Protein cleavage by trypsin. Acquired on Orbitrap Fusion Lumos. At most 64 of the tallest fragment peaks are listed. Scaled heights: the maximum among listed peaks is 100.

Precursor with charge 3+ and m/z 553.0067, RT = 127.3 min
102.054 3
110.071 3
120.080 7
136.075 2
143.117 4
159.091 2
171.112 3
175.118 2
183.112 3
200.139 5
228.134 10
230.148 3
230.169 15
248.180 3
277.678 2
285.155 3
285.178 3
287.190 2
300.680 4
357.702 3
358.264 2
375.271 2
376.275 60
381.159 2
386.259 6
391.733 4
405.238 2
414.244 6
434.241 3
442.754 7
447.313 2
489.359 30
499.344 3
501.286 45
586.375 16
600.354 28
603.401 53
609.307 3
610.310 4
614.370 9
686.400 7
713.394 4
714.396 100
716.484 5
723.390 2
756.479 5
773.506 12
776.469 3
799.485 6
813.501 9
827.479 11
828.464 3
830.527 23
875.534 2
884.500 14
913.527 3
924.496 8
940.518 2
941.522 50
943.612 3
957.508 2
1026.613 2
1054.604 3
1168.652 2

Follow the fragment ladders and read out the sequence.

The neutral mass is 1655.998 Da for the 3+ precursor at m/z 553.0067.

y fragments, read from the C-terminus, starting with one water and one proton (19.018):
y1 376.275: +357.257 = K(+229.16)
y2 489.359: +113.084 = L/I
y3 603.401: +114.042 = N
y4 716.484: +113.083 = L/I
y5 773.506: +57.022 = G
y6 830.527: +57.021 = G
y7 943.612: +113.085 = L/I
Gap from the last y ion to MH+: 713.39 = residues not identified by this step

b series | from N-terminus | start H+ (1.007):
b1 287.190: +286.183 = G with the terminal +229.16
b2 386.259: +99.069 = V
b3 501.286: +115.027 = D
b4 600.354: +99.068 = V
b5 714.396: +114.042 = N
b6 827.479: +113.083 = L/I
b7 884.500: +57.021 = G
b8 941.522: +57.022 = G
b9 1054.604: +113.082 = L/I
b10 1168.652: +114.048 = N
End of the b ladder to MH+ - H2O: 470.34 = a gap that could be K(+229.16) + L/I

Peptide: [TMT6plex]-GVDVNLGGLNLK[TMT6plex] | calculated mass: 1655.998 Da. Caveat: nothing in these steps tells L from I.

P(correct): 99%
Identified fragments: int LG-CO 143.117, int LG 171.112, int NL-CO 200.139, int NL 228.134, cleaved tag 230.169, int NLG 285.155, b1 287.190, a2 358.264, y1 376.275, b2 386.259, y2 489.359, b3 501.286, y3-NH3 586.375, b4 600.354, y3 603.401, a5 686.400, b5 714.396, y4 716.484, y5-NH3 756.479, y5 773.506, a6 799.485, y6-NH3 813.501, b6 827.479, y6 830.527, b7 884.500, a8 913.527, b8-NH3 924.496, b8 941.522, y7 943.612, a9 1026.613, b9 1054.604, b10 1168.652